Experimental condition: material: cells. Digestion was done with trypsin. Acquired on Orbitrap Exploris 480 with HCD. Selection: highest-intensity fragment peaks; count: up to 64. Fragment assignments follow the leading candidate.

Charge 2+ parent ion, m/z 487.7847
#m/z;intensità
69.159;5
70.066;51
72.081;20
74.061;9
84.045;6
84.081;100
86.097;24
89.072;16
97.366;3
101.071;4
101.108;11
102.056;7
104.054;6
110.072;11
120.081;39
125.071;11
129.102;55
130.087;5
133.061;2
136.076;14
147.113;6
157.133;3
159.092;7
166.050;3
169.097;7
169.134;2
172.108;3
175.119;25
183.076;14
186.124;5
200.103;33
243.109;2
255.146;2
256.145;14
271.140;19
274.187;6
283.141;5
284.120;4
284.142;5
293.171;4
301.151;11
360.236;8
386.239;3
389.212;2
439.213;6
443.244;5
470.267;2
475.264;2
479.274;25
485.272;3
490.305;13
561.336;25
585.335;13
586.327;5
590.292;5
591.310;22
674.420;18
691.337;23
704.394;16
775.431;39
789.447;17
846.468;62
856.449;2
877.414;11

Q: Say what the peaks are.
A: 175.119 y1 +R | 561.336 y5 | 674.420 y6 +L | 789.447 y7 +D | 846.468 y8 +G | 186.124 b2 +KG | 301.151 b3 +D | 485.272 b5 +LA | 169.097 b2-NH3 | 283.141 b3-H2O | 101.108 a1 | 479.274 prec-NH3^2 | 74.061 immonium T | 84.081 immonium K-NH3 | 86.097 immonium L/I

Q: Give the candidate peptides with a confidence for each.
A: KGDLATITR
ID confidence: almost certain

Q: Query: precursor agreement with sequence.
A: That is an error of -0.8 ppm, since the calculated m/z is 487.7851.

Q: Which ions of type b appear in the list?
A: b2, b3 and b5.